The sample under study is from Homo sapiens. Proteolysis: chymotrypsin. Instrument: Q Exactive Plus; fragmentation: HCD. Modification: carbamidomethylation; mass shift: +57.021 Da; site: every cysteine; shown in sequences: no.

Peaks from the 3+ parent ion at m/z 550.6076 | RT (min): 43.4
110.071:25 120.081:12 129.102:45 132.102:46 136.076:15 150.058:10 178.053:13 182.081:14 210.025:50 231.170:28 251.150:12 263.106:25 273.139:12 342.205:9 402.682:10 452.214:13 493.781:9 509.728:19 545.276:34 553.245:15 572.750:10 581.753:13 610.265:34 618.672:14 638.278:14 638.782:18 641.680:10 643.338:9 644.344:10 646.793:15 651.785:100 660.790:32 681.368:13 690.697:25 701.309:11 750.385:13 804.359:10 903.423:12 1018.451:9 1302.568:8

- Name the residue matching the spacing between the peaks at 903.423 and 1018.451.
  The spacing comes out at 115.028. That corresponds to aspartate (D), residue mass 115.027.

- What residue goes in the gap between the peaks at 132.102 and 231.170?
  Taking the difference yields 99.068, in agreement with valine (V), residue mass 99.068.

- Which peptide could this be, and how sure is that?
  LHCHQQVDSGGTVVL - 0.99

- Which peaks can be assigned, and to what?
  {"imm(H)": 110.071, "y1": 132.102, "y2": 231.170, "b2": 251.150, "b6++": 402.682, "b7++": 452.214, "b8++": 509.728, "b9++": 553.245, "b10-H2O++": 572.750, "b10++": 581.753, "b11++": 610.265, "b12-H2O++": 651.785, "b12++": 660.790, "b6": 804.359, "b7": 903.423, "b8": 1018.451, "b12-H2O": 1302.568}